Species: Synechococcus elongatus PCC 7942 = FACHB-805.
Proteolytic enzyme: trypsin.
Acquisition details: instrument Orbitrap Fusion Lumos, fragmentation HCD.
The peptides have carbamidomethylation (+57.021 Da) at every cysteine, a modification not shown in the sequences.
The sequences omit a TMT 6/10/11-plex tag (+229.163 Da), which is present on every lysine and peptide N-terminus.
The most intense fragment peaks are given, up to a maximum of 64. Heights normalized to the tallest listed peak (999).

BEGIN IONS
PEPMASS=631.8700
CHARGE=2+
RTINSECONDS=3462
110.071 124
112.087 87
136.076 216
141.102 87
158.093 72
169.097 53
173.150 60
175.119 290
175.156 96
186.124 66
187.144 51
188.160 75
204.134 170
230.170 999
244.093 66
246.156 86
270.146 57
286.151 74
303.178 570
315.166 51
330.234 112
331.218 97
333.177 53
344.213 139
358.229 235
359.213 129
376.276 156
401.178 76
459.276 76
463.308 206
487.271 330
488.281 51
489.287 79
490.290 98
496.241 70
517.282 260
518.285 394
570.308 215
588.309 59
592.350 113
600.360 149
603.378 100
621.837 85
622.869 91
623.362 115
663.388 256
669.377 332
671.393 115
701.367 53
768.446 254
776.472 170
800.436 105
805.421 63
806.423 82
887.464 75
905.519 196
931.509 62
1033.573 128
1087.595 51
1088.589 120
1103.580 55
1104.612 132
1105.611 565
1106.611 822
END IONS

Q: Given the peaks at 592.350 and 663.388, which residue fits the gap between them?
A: Delta = 71.038; match: alanine (A) (residue mass 71.037).

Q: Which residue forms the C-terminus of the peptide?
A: The residue is lysine (K).

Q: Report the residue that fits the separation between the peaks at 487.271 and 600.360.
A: Taking the difference yields 113.089, in agreement with leucine or isoleucine (L/I), residue mass 113.084.

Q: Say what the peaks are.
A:
376.276 y1
463.308 y2
592.350 y3
663.388 y4
776.472 y5
905.519 y6
358.229 b1
487.271 b2
600.360 b3
671.393 b4
800.436 b5
887.464 b6
330.234 a1
459.276 a2
622.869 parent-H2O^2+
623.362 parent-NH3^2+
230.170 tag ion
488.281 b2 isotope

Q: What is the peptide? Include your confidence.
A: QEIAESK
Assignment confidence: confident
Other candidates: n/a

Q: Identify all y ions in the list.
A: y1, y2, y3, y4, y5 and y6.

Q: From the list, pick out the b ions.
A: b1, b2, b3, b4, b5 and b6.

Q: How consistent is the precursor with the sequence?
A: The error is -2.3 ppm, given a calculated m/z of 631.8715.

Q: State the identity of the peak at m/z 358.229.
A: m/z 358.229 is b1: the first residue (Q), charge 1+.